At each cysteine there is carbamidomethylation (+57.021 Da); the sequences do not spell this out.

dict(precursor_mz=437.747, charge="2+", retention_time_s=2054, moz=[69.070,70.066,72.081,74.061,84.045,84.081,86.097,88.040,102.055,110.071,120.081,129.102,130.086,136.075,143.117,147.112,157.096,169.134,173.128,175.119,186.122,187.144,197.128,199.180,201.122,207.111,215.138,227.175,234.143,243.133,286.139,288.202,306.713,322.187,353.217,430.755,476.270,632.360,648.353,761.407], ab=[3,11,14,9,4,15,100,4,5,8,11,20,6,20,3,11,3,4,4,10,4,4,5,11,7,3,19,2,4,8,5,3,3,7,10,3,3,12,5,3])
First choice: LEGVELSK 0.99
PTMs: none | Formula: C38H67N9O14 | Intensity explained: 63% | Source protein: Clustered mitochondria protein homolog (A0A7M7GCA3) | Organism: Nasonia vitripennis
Ions assigned:
m/z 86.097: Imm-L/I
m/z 129.102: y1-18
m/z 215.138: a2
m/z 84.081: Imm-K-17
m/z 72.081: Imm-V
m/z 632.360: y6
m/z 147.112: y1
m/z 243.133: b2
m/z 201.122: internal LS
m/z 130.086: y1-17
m/z 102.055: Imm-E
m/z 286.139: internal EGV
m/z 84.045: Imm-E-18
m/z 173.128: internal LS-28
m/z 234.143: y2
m/z 761.407: y7
m/z 157.096: internal GV
m/z 476.270: y4

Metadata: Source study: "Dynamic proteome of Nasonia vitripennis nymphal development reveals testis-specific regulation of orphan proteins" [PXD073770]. Taxonomy: Nasonia vitripennis. The proteins underwent trypsin digestion. Recorded on Q Exactive HF.